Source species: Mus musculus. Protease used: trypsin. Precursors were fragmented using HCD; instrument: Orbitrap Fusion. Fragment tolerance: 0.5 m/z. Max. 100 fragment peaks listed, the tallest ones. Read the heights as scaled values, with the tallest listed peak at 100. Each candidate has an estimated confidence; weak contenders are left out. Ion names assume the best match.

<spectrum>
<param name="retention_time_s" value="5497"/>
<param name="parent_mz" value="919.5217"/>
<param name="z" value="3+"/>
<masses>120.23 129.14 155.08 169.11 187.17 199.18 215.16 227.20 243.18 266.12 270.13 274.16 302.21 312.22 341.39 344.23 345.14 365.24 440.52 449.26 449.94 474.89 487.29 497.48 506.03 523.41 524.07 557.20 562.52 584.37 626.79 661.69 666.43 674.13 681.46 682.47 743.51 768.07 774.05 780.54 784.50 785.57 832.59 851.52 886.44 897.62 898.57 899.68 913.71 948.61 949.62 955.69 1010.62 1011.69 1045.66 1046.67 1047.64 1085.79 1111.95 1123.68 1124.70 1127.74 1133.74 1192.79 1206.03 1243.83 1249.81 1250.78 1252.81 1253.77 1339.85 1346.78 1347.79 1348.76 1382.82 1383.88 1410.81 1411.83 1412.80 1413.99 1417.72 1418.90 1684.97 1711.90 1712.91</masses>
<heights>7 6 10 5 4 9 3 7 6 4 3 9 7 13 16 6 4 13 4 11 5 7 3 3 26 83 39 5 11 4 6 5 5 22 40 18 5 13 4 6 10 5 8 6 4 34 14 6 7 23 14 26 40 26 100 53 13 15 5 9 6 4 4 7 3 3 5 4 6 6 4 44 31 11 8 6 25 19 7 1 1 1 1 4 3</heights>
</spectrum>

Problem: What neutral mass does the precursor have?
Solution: 2755.543 Da, where the mass equals 3 times (m/z − 1.00728).

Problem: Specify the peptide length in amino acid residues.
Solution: It has 27 residues.

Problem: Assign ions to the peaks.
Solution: [(487.29, "y5"), (584.37, "y6 +P"), (681.46, "y7 +P"), (341.39, "y7^2+"), (780.54, "y8 +V"), (851.52, "y9 +A"), (948.61, "y10 +P"), (474.89, "y10^2+"), (1045.66, "y11 +P"), (523.41, "y11^2+"), (1192.79, "y12 +F"), (1249.81, "y13 +G"), (1346.78, "y14 +P"), (674.13, "y14^2+"), (1417.72, "y15 +A"), (215.16, "b2 +TI"), (557.20, "b5 +RAD"), (784.50, "b7 +NI"), (897.62, "b8 +L"), (449.26, "b8^2+"), (1010.62, "b9 +I"), (506.03, "b9^2+"), (1123.68, "b10 +I"), (562.52, "b10^2+"), (1252.81, "b11 +E"), (1339.85, "b12 +S"), (1410.81, "b13 +A"), (1711.90, "b16 +PGF"), (774.05, "b15-H2O^2+"), (187.17, "a2"), (1382.82, "a13"), (120.23, "immonium F"), (682.47, "y7 M+1"), (785.57, "b7 M+1"), (898.57, "b8 M+1"), (949.62, "y10 M+1"), (1011.69, "b9 M+1"), (1046.67, "y11 M+1"), (1124.70, "b10 M+1"), (1250.78, "y13 M+1"), (1253.77, "b11 M+1"), (1347.79, "y14 M+1"), (1411.83, "b13 M+1"), (1712.91, "b16 M+1")]

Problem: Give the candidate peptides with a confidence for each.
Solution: TIRADNILIIESAPGFPPAVPPAAGIR (prob. 0.99)

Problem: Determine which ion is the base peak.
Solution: The m/z 1045.66 peak is y11, meaning the last 11 residues (PPAVPPAAGIR), charge 1+.

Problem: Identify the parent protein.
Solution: Taperin (Tprn, A2AI08), residues 93 to 119.